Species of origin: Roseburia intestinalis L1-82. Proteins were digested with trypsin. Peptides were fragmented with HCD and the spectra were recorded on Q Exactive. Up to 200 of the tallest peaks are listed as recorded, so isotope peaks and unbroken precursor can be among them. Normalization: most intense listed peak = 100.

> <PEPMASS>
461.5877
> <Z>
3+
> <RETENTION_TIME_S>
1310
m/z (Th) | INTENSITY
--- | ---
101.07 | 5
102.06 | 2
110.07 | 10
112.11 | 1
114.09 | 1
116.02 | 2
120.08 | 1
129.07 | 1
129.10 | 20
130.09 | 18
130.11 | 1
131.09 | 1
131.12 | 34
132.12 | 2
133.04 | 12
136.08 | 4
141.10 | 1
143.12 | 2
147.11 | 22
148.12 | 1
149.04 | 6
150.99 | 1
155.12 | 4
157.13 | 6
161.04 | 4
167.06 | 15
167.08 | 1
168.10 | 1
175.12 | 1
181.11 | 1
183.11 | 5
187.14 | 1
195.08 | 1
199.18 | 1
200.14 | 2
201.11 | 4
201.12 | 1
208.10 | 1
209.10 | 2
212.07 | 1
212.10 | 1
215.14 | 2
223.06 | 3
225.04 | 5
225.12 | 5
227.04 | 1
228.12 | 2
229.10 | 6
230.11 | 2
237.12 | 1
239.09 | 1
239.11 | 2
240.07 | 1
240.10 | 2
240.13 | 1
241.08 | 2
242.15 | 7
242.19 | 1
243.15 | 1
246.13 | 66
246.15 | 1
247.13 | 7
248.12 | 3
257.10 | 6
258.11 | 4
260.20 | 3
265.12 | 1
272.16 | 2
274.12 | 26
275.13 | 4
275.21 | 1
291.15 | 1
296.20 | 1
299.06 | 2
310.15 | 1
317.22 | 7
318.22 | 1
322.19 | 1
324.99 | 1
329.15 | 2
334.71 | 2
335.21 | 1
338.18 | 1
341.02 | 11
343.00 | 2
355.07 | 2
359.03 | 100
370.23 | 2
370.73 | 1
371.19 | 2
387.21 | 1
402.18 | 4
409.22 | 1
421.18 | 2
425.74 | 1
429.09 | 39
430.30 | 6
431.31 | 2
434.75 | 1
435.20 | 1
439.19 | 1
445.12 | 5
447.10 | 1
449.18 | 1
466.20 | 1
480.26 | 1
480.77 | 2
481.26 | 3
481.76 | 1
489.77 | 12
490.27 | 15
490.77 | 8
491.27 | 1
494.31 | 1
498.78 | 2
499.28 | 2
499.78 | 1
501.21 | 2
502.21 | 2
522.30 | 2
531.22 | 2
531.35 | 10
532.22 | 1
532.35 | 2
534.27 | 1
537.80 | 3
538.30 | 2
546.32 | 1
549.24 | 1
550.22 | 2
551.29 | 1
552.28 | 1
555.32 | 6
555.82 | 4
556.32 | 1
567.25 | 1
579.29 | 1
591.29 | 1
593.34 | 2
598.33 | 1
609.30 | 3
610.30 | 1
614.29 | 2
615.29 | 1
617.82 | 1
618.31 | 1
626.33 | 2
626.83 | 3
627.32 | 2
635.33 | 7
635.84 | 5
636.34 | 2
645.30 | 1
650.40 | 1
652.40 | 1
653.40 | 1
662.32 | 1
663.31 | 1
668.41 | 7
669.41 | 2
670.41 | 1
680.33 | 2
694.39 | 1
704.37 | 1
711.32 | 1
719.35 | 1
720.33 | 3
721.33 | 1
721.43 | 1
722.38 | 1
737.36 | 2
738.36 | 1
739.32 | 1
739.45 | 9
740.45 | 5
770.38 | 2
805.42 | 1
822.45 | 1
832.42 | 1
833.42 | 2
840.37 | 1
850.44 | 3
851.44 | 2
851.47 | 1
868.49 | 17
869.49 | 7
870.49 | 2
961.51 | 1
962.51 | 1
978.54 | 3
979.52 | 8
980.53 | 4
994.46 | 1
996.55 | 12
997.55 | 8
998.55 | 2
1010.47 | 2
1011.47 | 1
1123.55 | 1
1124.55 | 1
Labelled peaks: 147.11 is y1 +K; 260.20 is y2 +I; 317.22 is y3 +G; 430.30 is y4 +L; 531.35 is y5 +T; 668.41 is y6 +H; 334.71 is y6++; 739.45 is y7 +A; 370.23 is y7++; 868.49 is y8 +E; 434.75 is y8++; 996.55 is y9 +Q; 498.78 is y9++; 555.32 is y10++ +I; 635.33 is y11++ +C[Carbamidomethyl]; 274.12 is b2 +IC[Carbamidomethyl]; 387.21 is b3 +I; 1123.55 is b10; 129.10 is y1-H2O; 130.09 is y1-NH3; 242.19 is y2-H2O; 650.40 is y6-H2O; 721.43 is y7-H2O; 851.47 is y8-NH3; 425.74 is y8-H2O++; 978.54 is y9-H2O; 979.52 is y9-NH3; 489.77 is y9-H2O++; 490.27 is y9-NH3++; 546.32 is y10-H2O++; 626.33 is y11-H2O++; 626.83 is y11-NH3++; 246.13 is a2; 181.11 is internal AH-CO; 187.14 is internal TL-CO; 209.10 is internal AH; 215.14 is internal TL; 230.11 is internal QE-CO; 239.11 is internal HT; 240.10 is internal QE-H2O; 242.15 is internal IQ; 258.11 is internal QE; 272.16 is internal TLG; 310.15 is internal AHT; 329.15 is internal QEA; 371.19 is internal IQE; 402.18 is internal C[Carbamidomethyl]IQ; 409.22 is internal HTLG; 439.19 is internal EAHT; 466.20 is internal QEAH; 531.22 is internal C[Carbamidomethyl]IQE; 101.07 is Q immonium; 102.06 is E immonium; 110.07 is H immonium; 133.04 is C(cam) immonium; 130.11 is y1-H2O iso1; 131.09 is y1-NH3 iso1; 148.12 is y1 iso1; 243.15 is internal IQ iso1; 247.13 is a2 iso1; 275.13 is b2 iso1; 318.22 is y3 iso1; 335.21 is y6++ iso1; 370.73 is y7++ iso1; 431.31 is y4 iso1; 490.77 is y9-NH3++ iso1; 491.27 is y9-NH3++ iso2; 499.28 is y9++ iso1; 499.78 is y9++ iso2; 532.35 is y5 iso1; 555.82 is y10++ iso1; 556.32 is y10++ iso2; 627.32 is y11-NH3++ iso1; 635.84 is y11++ iso1; 636.34 is y11++ iso2; 669.41 is y6 iso1; 670.41 is y6 iso2; 740.45 is y7 iso1; 869.49 is y8 iso1; 870.49 is y8 iso2; 980.53 is y9-NH3 iso1; 997.55 is y9 iso1; 998.55 is y9 iso2; 1124.55 is b10 iso1
Call: IC[Carbamidomethyl]IQEAHTLGIK
Reliability: 0.99
Mass error: +1.8 ppm
Share of listed intensity explained: 53%
Backbone bonds with an ion: 11 of 11
Protein match: Small ribosomal subunit protein uS2 (rpsB, A0AAQ2UBM2)
Organism: Roseburia intestinalis
Measured neutral mass: 1381.741 Da
Residues whose order the peaks leave open: none